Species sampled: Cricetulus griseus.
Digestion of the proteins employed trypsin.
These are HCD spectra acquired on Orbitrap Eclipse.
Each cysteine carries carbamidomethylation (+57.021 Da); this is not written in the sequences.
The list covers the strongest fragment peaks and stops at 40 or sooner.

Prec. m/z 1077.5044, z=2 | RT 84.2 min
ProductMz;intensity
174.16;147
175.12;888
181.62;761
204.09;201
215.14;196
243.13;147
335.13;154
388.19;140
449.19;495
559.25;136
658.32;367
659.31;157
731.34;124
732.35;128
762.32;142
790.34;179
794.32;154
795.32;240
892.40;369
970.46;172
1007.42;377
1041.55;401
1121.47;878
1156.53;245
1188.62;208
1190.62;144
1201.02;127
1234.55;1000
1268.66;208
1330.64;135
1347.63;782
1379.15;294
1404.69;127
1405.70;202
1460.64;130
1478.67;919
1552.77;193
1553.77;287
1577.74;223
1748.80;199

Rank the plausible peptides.
ELYGNVMLLNDSQLDNCR (prob. 99%)

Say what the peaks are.
1234.55: y10
1478.67: y12
175.12: y1
1121.47: y9
1347.63: y11
449.19: y3
1007.42: y8
892.40: y7
658.32: b6-H2O
1577.74: y13
1748.80: y15
215.14: a2
790.34: b7-NH3
659.31: b6-NH3
335.13: YGN internal
243.13: b2
388.19: b3-H2O
559.25: b5-H2O

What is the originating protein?
E3 ubiquitin-protein ligase UHRF (H671_5g15174, A0A061I1Z0), residues 261 to 278; it is shared, with other genes numbering 2.

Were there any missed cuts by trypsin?
Zero.

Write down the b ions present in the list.
b2.

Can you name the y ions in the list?
y1, y3, y7, y8, y9, y10, y11, y12, y13 and y15.